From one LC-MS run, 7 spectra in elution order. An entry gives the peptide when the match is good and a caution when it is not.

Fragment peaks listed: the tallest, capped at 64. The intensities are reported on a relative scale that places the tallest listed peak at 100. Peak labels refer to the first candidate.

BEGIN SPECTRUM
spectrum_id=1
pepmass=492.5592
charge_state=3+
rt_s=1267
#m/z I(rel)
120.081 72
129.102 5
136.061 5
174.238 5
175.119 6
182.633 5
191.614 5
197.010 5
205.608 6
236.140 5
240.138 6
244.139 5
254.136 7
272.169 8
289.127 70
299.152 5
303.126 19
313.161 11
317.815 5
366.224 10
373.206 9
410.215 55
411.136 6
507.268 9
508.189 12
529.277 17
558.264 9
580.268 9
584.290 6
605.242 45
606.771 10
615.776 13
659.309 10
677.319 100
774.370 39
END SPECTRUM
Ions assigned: 175.12 is y1, 580.27 is y6, 677.32 is y7, 774.37 is y8, 244.14 is b2, 411.14 is b3, 508.19 is b4, 605.24 is b5, 303.13 is b5²⁺, 659.31 is y7-H2O, 313.16 is b3-H3PO4, 410.22 is b4-H3PO4, 205.61 is b4-H3PO4²⁺, 507.27 is b5-H3PO4, 254.14 is b5-H3PO4²⁺
Peptide: RSS[Phospho]PPPPPSGSSSR
Confidence in the match: 0.80
Close rivals: RS[Phospho]SPPPPPSGSSSR (confidence 0.15)
Localization is not certain.
Organism: Homo sapiens

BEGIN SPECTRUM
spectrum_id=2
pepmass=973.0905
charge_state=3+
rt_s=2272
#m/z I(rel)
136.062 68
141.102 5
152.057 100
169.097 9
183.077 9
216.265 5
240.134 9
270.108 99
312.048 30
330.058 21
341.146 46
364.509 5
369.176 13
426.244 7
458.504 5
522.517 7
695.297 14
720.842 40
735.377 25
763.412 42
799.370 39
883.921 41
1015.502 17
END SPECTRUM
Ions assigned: 426.24 is y4, 799.37 is y7, 720.84 is y13²⁺, 883.92 is y16²⁺, 735.38 is y7-CH4SO, 183.08 is b2-H3PO4, 270.11 is b3-H3PO4, 341.15 is b4-H3PO4, 141.10 is int AP-CO, 169.10 is int AP, 240.13 is int APA, 369.18 is int PAAE
Peptide: [Acetyl]-S[Phospho]ASAPAAEGEGTPTQPASEKEPEM[Oxidation]PGPR
Confidence in the match: 0.45
Close rivals: [Acetyl]-SAS[Phospho]APAAEGEGTPTQPASEKEPEM[Oxidation]PGPR (confidence 0.25); [Acetyl]-SASAPAAEGEGT[Phospho]PTQPASEKEPEM[Oxidation]PGPR (confidence 0.15)
Localization is not certain.
Organism: Homo sapiens

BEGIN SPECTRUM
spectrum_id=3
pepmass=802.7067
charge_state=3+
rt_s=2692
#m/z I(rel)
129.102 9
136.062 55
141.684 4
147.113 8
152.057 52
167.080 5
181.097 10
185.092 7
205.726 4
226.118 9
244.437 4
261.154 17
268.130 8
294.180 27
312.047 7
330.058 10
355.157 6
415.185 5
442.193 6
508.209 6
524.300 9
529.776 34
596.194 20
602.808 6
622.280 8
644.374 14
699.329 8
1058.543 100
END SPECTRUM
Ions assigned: 147.11 is y1, 261.15 is y2, 294.18 is y5²⁺, 644.37 is y6, 1058.54 is y10, 529.78 is y10²⁺, 596.19 is b5, 129.10 is y1-H2O, 185.09 is b2-H3PO4, 226.12 is int PQ, 442.19 is int PQES
Peptide: TT[Phospho]SPEPQESPTLPSTEGQVVNK
Confidence in the match: 0.30
Close rivals: TTS[Phospho]PEPQESPTLPSTEGQVVNK (confidence 0.25); T[Phospho]TSPEPQESPTLPSTEGQVVNK (confidence 0.20); TTSPEPQES[Phospho]PTLPSTEGQVVNK (confidence 0.10)
Localization is not certain.
Organism: Homo sapiens

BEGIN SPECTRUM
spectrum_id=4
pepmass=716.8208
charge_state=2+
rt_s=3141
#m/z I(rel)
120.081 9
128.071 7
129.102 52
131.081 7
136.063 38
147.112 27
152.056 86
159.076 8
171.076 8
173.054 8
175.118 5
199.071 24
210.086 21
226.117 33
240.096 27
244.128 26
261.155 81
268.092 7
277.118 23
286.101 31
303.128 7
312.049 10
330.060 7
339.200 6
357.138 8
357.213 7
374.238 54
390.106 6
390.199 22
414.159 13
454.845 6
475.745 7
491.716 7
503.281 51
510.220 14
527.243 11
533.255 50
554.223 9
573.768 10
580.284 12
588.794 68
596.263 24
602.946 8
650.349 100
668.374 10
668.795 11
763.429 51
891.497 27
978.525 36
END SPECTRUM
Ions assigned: 147.11 is y1, 261.16 is y2, 374.24 is y3, 503.28 is y4, 650.35 is y5, 763.43 is y6, 891.50 is y7, 978.53 is y8, 159.08 is b2, 129.10 is y1-H2O, 244.13 is y2-NH3, 357.21 is y3-NH3, 588.79 is y10-H3PO4²⁺, 357.14 is b4-H3PO4, 131.08 is a2, 277.12 is int FE, 390.20 is int IFE, 120.08 is F immonium
Peptide: ASS[Phospho]ESQIFELNK
Confidence in the match: 0.95
Close rivals: none
Modified residues: phosphorylation on S3
Molecular formula: C58H94N15O25P
Organism: Homo sapiens

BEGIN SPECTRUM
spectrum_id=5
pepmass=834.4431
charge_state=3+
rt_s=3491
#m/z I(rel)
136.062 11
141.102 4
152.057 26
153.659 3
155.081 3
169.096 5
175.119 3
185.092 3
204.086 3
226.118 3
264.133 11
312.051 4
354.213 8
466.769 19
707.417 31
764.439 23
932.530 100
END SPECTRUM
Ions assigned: 175.12 is y1, 707.42 is y6, 354.21 is y6²⁺, 764.44 is y7, 932.53 is y9, 466.77 is y9²⁺, 264.13 is b3-H3PO4, 141.10 is int PA-CO, 155.08 is int GP, 169.10 is int PA, 226.12 is int PQ
Peptide: S[Phospho]PPKVPIVIQDDSLPAGPPPQIR
Confidence in the match: 0.40
Close rivals: SPPKVPIVIQDDS[Phospho]LPAGPPPQIR (confidence 0.15)
Localization is not certain.

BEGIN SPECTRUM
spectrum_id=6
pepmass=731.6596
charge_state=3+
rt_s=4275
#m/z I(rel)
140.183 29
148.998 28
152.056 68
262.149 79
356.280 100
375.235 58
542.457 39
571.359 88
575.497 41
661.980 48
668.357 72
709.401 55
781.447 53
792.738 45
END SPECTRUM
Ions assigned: 262.15 is y2, 375.24 is y3, 571.36 is y5, 668.36 is b7-H3PO4, 781.45 is b8-H3PO4
Peptide: S[Phospho]GSIVELIAGGGSSC[Carbamidomethyl]S[Phospho]PVLSR
Confidence in the match: 0.35
Close rivals: SGS[Phospho]IVELIAGGGSSC[Carbamidomethyl]S[Phospho]PVLSR (confidence 0.25); S[Phospho]GSIVELIAGGGSS[Phospho]C[Carbamidomethyl]SPVLSR (confidence 0.10); SGS[Phospho]IVELIAGGGSS[Phospho]C[Carbamidomethyl]SPVLSR (confidence 0.05)
Localization is not certain.

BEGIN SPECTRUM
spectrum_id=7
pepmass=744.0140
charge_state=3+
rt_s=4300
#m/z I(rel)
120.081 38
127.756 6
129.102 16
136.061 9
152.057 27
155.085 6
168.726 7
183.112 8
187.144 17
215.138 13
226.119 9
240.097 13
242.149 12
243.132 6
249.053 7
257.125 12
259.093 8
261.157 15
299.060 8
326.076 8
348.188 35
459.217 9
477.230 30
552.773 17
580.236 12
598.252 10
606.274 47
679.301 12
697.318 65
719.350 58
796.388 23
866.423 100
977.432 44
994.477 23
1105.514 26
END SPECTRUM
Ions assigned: 261.16 is y2, 348.19 is y3, 477.23 is y4, 606.27 is y5, 719.35 is y6, 866.42 is y7, 994.48 is y8, 326.08 is b3, 129.10 is y1-H2O, 459.22 is y4-H2O, 1105.51 is y9-NH3, 552.77 is y9-H2O²⁺, 598.25 is b7-H3PO4, 697.32 is b8-H3PO4, 796.39 is b9-H3PO4, 187.14 is int TL-CO, 215.14 is int TL, 242.15 is int LQ, 243.13 is int LE, 257.13 is int QQ, 259.09 is int EE, 120.08 is F immonium
Peptide: TGS[Phospho]PGSEVVTLQQFLEESNK
Confidence in the match: 0.75
Close rivals: T[Phospho]GSPGSEVVTLQQFLEESNK (confidence 0.15); TGSPGS[Phospho]EVVTLQQFLEESNK (confidence 0.05)
Localization is not certain.
Organism: Homo sapiens

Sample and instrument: In terms of species, the sample is from Homo sapiens. Conditions of this sample: material: cancer cell line. The digesting enzyme was trypsin. Instrument: Q Exactive Plus.